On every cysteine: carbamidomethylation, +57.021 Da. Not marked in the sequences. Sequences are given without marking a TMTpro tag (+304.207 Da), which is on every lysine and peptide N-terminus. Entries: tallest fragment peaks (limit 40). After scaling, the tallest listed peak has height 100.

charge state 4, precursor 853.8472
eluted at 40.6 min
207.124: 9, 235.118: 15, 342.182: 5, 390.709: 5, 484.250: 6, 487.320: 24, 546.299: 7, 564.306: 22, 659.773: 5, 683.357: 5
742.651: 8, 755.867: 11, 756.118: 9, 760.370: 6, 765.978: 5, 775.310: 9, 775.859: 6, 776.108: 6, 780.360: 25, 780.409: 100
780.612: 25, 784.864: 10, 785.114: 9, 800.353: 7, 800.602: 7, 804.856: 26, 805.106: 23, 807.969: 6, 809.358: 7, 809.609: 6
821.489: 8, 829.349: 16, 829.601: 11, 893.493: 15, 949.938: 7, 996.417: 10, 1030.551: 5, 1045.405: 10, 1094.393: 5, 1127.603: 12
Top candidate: LS(+79.97)PERS(+79.97)S(+79.97)DSES(+79.97)NENEPHLPHGVSQR 0.50; else LS(+79.97)PERS(+79.97)S(+79.97)DS(+79.97)ESNENEPHLPHGVSQR 0.35
The peaks do not settle the modification site.
Species: Homo sapiens
Measured neutral mass: 3411.360 Da
Peaks accounted for under the best match: 546.299 = y5+, 683.357 = y6+, 342.182 = y6++, 780.409 = y7+, 390.709 = y7++, 893.493 = y8+, 1030.551 = y9+, 1127.603 = y10+, 564.306 = y10++, 484.250 = b5++, 949.938 = y17-H3PO4++, 487.320 = b2-H3PO4+, 659.773 = b8-H3PO4++, 1094.393 = b15-H3PO4++, 829.349 = parent-H3PO4++++, 207.124 = int. PH-CO, 235.118 = int. PH, 829.601 = parent-H3PO4++++ isotope

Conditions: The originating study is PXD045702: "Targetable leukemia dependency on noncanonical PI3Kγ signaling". The sample was prepared from Homo sapiens. Recorded for this sample: extract: phosphopeptide enrichment (Fe-NTA). Cleavage enzyme: trypsin. The fragmentation method was HCD, and the measurements were made on Orbitrap Fusion Lumos.